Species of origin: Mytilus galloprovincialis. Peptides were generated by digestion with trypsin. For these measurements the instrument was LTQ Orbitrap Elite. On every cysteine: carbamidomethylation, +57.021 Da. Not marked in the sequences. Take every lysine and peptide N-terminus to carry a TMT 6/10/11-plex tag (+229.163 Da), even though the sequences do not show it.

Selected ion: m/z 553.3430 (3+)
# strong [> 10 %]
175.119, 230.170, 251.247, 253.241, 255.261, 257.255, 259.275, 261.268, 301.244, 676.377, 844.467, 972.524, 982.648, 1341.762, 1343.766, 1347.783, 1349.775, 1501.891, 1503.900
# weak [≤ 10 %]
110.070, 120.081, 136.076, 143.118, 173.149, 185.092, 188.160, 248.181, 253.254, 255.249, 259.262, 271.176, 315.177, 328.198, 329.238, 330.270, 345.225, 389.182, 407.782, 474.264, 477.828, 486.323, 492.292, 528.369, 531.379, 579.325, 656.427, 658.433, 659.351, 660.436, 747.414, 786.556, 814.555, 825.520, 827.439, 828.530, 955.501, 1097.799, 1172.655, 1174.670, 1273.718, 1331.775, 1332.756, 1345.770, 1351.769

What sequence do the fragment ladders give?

From precursor m/z 553.3430 and charge 3+, the neutral mass comes to 1657.007 Da.

y series, C-terminal residue first, counted from water plus a proton (19.018):
y1 175.119: +156.101 = R
y3 345.225: +170.106 = a gap, perhaps A + V, or G + L/I
y4 492.292: +147.067 = F
y5 579.325: +87.033 = S
y6 676.377: +97.052 = P
y7 747.414: +71.037 = A
y8 844.467: +97.053 = P
y9 972.524: +128.057 = Q
From: last y ion; to: whole peptide (MH+); difference: 685.49 = a gap, perhaps K(+229.16) + V, after taking off the terminal +229.16

b ladder as read from the N-terminus, with a proton (1.007) as the base:
b1 329.238: +328.231 = V with the terminal +229.16
b3 814.555: +485.317 = a gap, perhaps K(+229.16) + Q
b5 982.648: +168.093 = a gap, perhaps A + P

Given the precursor mass, the b ion at 329.238 and the y ion at 972.524 break bonds that are 357.26 apart: K(+229.16)

That gives VKQPAPSF[170.106 Da]R; these steps do not settle the rest.

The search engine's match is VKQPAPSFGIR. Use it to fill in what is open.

170.106: GI, 170.106 by calculation
Its calculated mass is 1657.008 Da, and the precursor gives 1657.007.

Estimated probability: 99%
Identified fragments: 120.081 (imm. F); 175.119 (y1); 230.170 (cleaved tag); 271.176 (y2-NH3); 301.244 (a1); 328.198 (y3-NH3); 329.238 (b1); 345.225 (y3); 389.182 (internal-PSFG); 407.782 (b3²⁺); 492.292 (y4); 579.325 (y5); 659.351 (y6-NH3); 676.377 (y6); 747.414 (y7); 786.556 (a3); 814.555 (b3); 827.439 (y8-NH3); 844.467 (y8); 955.501 (y9-NH3); 972.524 (y9); 982.648 (b5)